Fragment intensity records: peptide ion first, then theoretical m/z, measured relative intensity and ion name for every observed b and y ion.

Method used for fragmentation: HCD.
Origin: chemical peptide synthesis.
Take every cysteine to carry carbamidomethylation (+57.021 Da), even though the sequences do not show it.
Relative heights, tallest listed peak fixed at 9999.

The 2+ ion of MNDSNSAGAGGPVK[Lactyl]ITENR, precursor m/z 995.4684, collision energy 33
```
175.119(2629) y(1)
246.091(1079) b(2)
289.162(3337) y(2)
361.118(1678) b(3)
418.204(1032) y(3)
448.150(640) b(4)
519.252(5087) y(4)
562.193(209) b(5)
632.336(3401) y(5)
649.225(333) b(6)
815.413(234) y(16)^2
832.452(3174) y(6)
931.521(821) y(7)
1028.573(3195) y(8)
1085.595(2922) y(9)
1142.616(9320) y(10)
1213.654(2605) y(11)
1270.675(9999) y(12)
1341.712(3715) y(13)
1428.744(2580) y(14)
1542.787(825) y(15)
1629.819(384) y(16)
1744.846(244) y(17)
```

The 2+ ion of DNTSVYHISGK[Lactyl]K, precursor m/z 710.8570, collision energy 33
```
147.113(1949) y(1)
230.077(6186) b(2)
331.125(2026) b(3)
347.229(1202) y(2)
371.216(1097) y(6)^2
404.250(2143) y(3)
418.157(774) b(4)
452.748(1162) y(7)^2
491.282(7411) y(4)
502.282(572) y(8)^2
517.225(385) b(5)
545.798(1114) y(9)^2
596.322(2095) y(10)^2
604.366(5248) y(5)
653.344(637) y(11)^2
680.289(211) b(6)
741.425(6855) y(6)
817.348(1549) b(7)
904.489(9999) y(7)
930.432(961) b(8)
1003.557(3698) y(8)
1017.464(410) b(9)
1074.485(503) b(10)
1090.589(5165) y(9)
1191.637(1935) y(10)
1274.601(558) b(11)
```

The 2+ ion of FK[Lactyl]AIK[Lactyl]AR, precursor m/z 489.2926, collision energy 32
```
175.119(1405) y(1)
246.156(742) y(2)
315.700(30) y(5)^2
348.192(2182) b(2)
402.237(102) b(6)^2
415.758(734) y(6)^2
419.229(933) b(3)
446.272(1741) y(3)
532.313(98) b(4)
559.356(2406) y(4)
630.393(9999) y(5)
732.429(7) b(5)
803.466(11) b(6)
830.509(1369) y(6)
```

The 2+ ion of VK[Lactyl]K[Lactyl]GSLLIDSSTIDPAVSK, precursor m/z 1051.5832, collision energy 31
```
147.113(2274) y(1)
234.145(1942) y(2)
300.192(8891) b(2)
333.213(882) y(3)
404.250(445) y(4)
500.308(4287) b(3)
501.303(9999) y(5)
549.824(923) b(9)^2
557.329(1346) b(4)
616.330(2951) y(6)
644.361(544) b(5)
729.414(609) y(7)
757.445(1767) b(6)
830.462(428) y(8)
870.529(654) b(7)
917.494(297) y(9)
1004.526(1072) y(10)
1098.641(102) b(9)
1119.553(1754) y(11)
1185.672(358) b(10)
1232.637(1376) y(12)
1345.721(1127) y(13)
1458.805(669) y(14)
1601.863(793) b(14)
1602.859(1488) y(16)
```

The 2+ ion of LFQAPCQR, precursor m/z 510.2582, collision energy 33
```
175.119(2074) y(1)
261.160(1680) b(2)
280.634(2334) y(4)^2
303.178(416) y(2)
316.153(218) y(5)^2
389.218(1191) b(3)
460.255(326) b(4)
463.208(504) y(3)
560.261(9999) y(4)
631.298(7714) y(5)
759.357(7856) y(6)
906.425(1138) y(7)
```

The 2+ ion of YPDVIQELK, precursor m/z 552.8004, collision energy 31
```
147.113(9999) y(1)
260.197(7416) y(2)
261.123(4023) b(2)
315.695(326) y(5)^2
376.150(2135) b(3)
389.239(1798) y(3)
471.269(4404) y(8)^2
517.298(2749) y(4)
630.382(2231) y(5)
716.361(1556) b(6)
729.451(3361) y(6)
844.477(3689) y(7)
845.404(648) b(7)
941.530(4440) y(8)
```